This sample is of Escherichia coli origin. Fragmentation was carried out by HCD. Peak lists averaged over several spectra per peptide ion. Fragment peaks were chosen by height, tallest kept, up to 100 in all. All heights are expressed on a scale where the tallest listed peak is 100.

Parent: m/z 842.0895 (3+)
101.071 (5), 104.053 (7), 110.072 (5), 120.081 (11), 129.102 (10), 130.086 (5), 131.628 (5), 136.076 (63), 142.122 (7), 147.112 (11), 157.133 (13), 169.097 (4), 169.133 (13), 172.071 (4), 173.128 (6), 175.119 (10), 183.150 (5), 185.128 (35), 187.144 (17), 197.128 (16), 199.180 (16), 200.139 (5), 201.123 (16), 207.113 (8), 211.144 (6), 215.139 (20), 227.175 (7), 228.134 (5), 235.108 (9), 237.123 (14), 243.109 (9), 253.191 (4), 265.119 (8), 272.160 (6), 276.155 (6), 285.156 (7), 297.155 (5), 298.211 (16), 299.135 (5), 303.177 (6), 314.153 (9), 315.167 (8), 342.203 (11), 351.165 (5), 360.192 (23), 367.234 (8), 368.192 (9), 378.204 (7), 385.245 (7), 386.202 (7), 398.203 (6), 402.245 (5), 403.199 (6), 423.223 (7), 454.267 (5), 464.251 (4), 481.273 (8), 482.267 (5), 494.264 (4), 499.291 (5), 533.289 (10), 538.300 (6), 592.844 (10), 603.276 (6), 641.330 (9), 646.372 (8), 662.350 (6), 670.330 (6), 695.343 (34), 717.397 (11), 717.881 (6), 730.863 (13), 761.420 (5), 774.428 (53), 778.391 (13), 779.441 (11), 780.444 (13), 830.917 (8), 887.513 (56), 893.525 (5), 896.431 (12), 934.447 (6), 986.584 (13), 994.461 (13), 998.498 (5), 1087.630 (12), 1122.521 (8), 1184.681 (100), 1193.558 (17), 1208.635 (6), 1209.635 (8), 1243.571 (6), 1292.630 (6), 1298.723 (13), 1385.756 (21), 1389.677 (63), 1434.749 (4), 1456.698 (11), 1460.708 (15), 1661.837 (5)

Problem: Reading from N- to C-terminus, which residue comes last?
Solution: Lysine, symbol K.

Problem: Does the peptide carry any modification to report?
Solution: No modification to report.

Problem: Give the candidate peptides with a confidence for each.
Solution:
1. LTYAGNLMSLAPVAQSEHFAFEK	99%

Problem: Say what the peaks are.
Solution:
imm Y: 136.076
y12: 1389.677
y12²⁺: 695.343
b3-H2O: 360.192
b2: 215.139
a2: 187.144
y10: 1193.558
b2-H2O: 197.128
y13: 1460.708
y13²⁺: 730.863
y6: 778.391
y8: 994.461
y16²⁺: 896.431
imm F: 120.081
y1: 147.112
y1-H2O: 129.102
internal-AGN: 243.109
y5: 641.330
y9: 1122.521
y15²⁺: 830.917
internal-VAQS: 386.202
internal-GNL: 285.156
y3: 423.223
b3: 378.204
imm M: 104.053
internal-MSLA: 403.199
y11: 1292.630
y2: 276.155
b6-NH3: 603.276
internal-SLA: 272.160
imm Q: 101.071
y1-NH3: 130.086
imm H: 110.072
y4: 494.264

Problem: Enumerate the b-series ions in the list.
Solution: b2 and b3.

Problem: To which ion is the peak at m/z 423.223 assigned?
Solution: The ion y3 gives the peak at m/z 423.223; it corresponds to the last 3 residues (FEK), charge 1+.

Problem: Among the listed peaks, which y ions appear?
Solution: y1, y2, y3, y4, y5, y6, y8, y9, y10, y11, y12, y13, y15 and y16.